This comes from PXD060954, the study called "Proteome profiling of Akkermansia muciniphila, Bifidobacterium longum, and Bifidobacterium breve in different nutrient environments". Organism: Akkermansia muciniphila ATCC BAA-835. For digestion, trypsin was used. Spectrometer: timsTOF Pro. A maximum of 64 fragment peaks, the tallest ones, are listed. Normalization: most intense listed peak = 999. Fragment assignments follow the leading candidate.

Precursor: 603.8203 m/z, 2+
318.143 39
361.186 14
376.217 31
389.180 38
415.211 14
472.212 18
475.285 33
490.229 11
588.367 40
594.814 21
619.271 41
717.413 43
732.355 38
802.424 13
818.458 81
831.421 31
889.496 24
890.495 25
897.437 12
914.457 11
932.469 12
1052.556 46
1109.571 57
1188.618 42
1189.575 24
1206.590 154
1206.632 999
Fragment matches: {"y3": 376.217, "y4": 475.285, "y5": 588.367, "y6": 717.413, "y7": 818.458, "y8": 889.496, "y9": 1052.556, "y10": 1109.571, "b3": 318.143, "b4": 389.180, "b5": 490.229, "b6": 619.271, "b7": 732.355, "b8": 831.421, "b9": 932.469, "b5-H2O": 472.212, "b9-H2O": 914.457, "a4": 361.186, "prec-H2O 2+": 594.814, "prec": 1206.632, "y8 13C": 890.495}
Leading candidate: PGYATELVTQK
Estimated confidence: very high
Modified residues: none
Formula: C54H87N13O18
Intensity explained: 86%
Bonds covered: 9 of 10
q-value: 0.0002
From protein: Sulfatase (Amuc_1033, B2UQX4)
Organism: Akkermansia muciniphila
Observed mass: 1205.626 Da